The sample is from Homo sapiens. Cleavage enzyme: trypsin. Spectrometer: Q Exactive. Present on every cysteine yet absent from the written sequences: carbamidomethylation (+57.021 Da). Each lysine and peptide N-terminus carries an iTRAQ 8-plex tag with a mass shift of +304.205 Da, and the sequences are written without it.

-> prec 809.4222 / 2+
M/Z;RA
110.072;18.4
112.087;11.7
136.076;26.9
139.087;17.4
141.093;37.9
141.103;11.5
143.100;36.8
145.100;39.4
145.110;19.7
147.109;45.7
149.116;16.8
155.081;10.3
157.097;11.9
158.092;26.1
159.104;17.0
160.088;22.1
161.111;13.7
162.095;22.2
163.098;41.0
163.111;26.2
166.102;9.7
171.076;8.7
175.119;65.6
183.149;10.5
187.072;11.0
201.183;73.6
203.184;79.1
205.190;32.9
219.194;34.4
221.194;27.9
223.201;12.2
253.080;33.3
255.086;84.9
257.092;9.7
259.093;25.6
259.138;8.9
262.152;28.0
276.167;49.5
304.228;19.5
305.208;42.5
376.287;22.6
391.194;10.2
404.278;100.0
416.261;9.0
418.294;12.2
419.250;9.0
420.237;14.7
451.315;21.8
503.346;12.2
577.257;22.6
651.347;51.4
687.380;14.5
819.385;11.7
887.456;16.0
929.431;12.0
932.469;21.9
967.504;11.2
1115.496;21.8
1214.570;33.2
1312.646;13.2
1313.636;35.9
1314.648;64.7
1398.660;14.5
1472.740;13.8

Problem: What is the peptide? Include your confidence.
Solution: VVGEYDFVETR - high, 99%

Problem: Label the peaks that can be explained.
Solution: b1 404.278 | y1 175.119 | y5 651.347 | y2 276.167 | y10 1214.570 | Imm-Y 136.076 | y1-NH3 158.092 | a1 376.287 | y9 1115.496 | b2 503.346 | y7 929.431 | Imm-R-NH3 112.087 | b6 967.504 | y2-NH3 259.138